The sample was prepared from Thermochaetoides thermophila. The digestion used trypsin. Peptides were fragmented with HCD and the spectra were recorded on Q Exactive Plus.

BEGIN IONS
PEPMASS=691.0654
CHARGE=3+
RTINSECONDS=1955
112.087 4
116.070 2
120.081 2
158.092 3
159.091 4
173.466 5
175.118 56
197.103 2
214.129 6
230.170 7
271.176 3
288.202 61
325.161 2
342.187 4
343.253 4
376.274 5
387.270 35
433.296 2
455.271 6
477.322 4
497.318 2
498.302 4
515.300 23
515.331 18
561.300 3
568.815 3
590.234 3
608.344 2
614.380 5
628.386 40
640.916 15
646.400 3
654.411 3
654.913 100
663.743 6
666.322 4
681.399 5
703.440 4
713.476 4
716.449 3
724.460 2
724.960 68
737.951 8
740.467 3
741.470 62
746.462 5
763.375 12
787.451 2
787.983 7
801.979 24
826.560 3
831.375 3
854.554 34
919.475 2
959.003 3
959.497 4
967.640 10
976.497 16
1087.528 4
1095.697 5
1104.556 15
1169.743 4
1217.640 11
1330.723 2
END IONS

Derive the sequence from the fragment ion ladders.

For precursor m/z 691.0654 and charge 3+: neutral mass 2070.174 Da.

y series from the C-terminal end, starting value H2O + H+ (19.018):
y1 175.118: +156.100 = R
y2 288.202: +113.084 = L/I
y3 387.270: +99.068 = V
y4 515.331: +128.061 = Q
y5 666.322: +150.991 = C(+47.98)
y6 763.375: +97.053 = P
y7 919.475: +156.100 = R
y8 976.497: +57.022 = G
y9 1104.556: +128.059 = Q
y10 1217.640: +113.084 = L/I
y11 1330.723: +113.083 = L/I
From the end of the y ladder to the whole peptide (MH+): 740.46 = a gap that this step does not resolve

Reading from the N-terminal end, the b series starts at a proton (1.007):
b1 343.253: +342.246 = L/I with the terminal +229.16
b3 515.300: +172.047 = a gap that could be D + G
b4 628.386: +113.086 = L/I
b5 741.470: +113.084 = L/I
b6 854.554: +113.084 = L/I
b7 967.640: +113.086 = L/I
b8 1095.697: +128.057 = Q

The steps fix (+229.16)-L[gap 172.047]LLLLQGRPC(+47.98)QVLR, where a mass stands for residues that they leave open. L is written for L/I.

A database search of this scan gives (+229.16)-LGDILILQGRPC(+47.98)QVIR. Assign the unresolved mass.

GD weighs 172.048, for the gap of 172.047.
Calculated mass 2070.182 Da; observed 2070.174 Da.

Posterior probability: 0.90
Interpreted peaks:
b10^2 654.913
b5 741.470
y2 288.202
y1 175.118
b4 628.386
y3 387.270
b6 854.554
b3 515.300
y4 515.331
y8 976.497
y9 1104.556
y6 763.375
y10 1217.640
b7 967.640
tag ion 230.170
internal GR 214.129
internal LQGR 455.271
b8 1095.697
a5 713.476
internal QGR 342.187
b11^2 703.440
b1 343.253
y4-17 498.302
y9-17 1087.528
y5 666.322
immonium R-17 112.087
a6 826.560
y2-17 271.176
b10-17^2 646.400
y1-17 158.092
y4-18 497.318
y11 1330.723
y7 919.475